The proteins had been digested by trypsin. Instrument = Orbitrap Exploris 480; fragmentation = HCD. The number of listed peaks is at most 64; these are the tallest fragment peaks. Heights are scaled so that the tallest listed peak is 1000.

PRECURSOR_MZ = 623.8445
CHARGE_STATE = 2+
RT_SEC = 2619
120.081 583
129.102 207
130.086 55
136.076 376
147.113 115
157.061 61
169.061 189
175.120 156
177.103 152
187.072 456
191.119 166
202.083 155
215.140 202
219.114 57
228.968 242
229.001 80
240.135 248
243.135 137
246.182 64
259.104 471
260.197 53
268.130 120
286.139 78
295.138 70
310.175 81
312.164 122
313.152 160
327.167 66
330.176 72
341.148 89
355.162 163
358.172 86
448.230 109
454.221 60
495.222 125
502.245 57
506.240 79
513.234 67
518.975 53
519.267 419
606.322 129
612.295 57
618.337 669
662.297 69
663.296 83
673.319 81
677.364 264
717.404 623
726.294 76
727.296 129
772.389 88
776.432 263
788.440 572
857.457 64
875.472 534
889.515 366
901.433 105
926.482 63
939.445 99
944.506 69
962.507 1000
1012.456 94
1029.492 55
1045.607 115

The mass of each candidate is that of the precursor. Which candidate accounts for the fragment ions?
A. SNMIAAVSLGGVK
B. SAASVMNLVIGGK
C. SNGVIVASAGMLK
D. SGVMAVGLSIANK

C, i.e. SNGVIVASAGMLK. Number of matched b and y ions: 4 for A, 1 for B, 10 for C and 1 for D.

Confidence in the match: near certain, 99%
Marked peaks: y1 = 147.113; y2 = 260.197; y6 = 606.322; y7 = 677.364; y8 = 776.432; y9 = 889.515; y11 = 1045.607; b2 = 202.083; b3 = 259.104; b4 = 358.172; y1-H2O = 129.102; y1-NH3 = 130.086; b4-NH3 = 341.148; a4 = 330.176